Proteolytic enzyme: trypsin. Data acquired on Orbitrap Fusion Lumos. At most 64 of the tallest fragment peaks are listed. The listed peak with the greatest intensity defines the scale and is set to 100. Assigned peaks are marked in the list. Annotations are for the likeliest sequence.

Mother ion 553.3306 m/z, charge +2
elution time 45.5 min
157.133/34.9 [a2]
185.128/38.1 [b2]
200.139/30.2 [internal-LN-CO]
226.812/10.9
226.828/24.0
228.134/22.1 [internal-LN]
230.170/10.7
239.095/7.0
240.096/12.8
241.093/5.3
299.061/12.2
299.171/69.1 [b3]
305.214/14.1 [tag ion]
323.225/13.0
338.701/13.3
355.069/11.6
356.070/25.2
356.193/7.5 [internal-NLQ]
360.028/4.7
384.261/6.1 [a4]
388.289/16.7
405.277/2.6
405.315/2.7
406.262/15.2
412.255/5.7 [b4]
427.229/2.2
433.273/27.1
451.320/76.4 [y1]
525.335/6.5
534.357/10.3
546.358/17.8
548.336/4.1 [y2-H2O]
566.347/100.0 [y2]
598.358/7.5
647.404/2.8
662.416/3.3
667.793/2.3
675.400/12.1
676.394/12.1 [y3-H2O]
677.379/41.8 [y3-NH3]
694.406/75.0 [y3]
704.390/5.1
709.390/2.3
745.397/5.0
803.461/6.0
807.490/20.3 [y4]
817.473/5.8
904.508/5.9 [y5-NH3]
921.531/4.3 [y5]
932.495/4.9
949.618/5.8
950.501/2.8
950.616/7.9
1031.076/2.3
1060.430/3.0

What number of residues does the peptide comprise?
Number of residues: 7.

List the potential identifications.
ALNLQDK[TMTpro]
Certainty: 99%

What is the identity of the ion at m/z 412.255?
m/z 412.255 is labelled b4, which refers to the first 4 residues (ALNL), charge 1+.

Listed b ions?
b2, b3 and b4.

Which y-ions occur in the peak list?
y1, y2, y3, y4 and y5.

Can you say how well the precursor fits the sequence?
Error in ppm: +0.3 (calculated m/z 553.3305).